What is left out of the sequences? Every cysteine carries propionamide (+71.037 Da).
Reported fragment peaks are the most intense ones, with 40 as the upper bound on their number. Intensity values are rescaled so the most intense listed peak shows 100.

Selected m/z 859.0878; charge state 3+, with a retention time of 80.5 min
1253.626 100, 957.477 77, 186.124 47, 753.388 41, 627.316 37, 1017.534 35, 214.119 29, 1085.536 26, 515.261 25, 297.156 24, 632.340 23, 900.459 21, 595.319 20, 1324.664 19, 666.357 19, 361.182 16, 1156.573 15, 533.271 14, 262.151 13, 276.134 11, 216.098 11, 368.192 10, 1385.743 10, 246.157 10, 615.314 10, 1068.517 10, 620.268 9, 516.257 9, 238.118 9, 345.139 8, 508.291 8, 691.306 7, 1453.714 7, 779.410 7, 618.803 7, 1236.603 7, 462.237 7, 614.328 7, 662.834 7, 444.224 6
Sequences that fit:
* NVFTAVFQSQEAPAQGFSASFVSR (99%)
Elemental formula: C116H171N31O36; Monoisotopic mass: 2574.2503 Da; Intensity explained: 86%; Bond coverage: 17 of 23
Annotated peaks:
ion	m/z
a2	186.12
b2	214.12
internal-QS	216.10
y2	262.15
internal-FQ	276.13
internal-PAQ	297.16
internal-SQE	345.14
y7-H2O++	368.19
b4-H2O	444.22
b4	462.24
y4	508.29
b5-H2O	515.26
b5	533.27
y5	595.32
b6-H2O	614.33
b6-NH3	615.31
y12-NH3++	618.80
y12++	627.32
b6	632.34
y13++	662.83
y6	666.36
y7	753.39
b7	779.41
y8	900.46
y9	957.48
y10-NH3	1068.52
y10	1085.54
y11	1156.57
y12-NH3	1236.60
y12	1253.63
y13	1324.66
y14	1453.71

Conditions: This sample is of Bos taurus origin. The sample: strain: German Holstein; material: kidney cortex and medulla; medium: total mixed ration, 15% crude protein. Digestion protease: trypsin. The measurements were made on Q Exactive HF.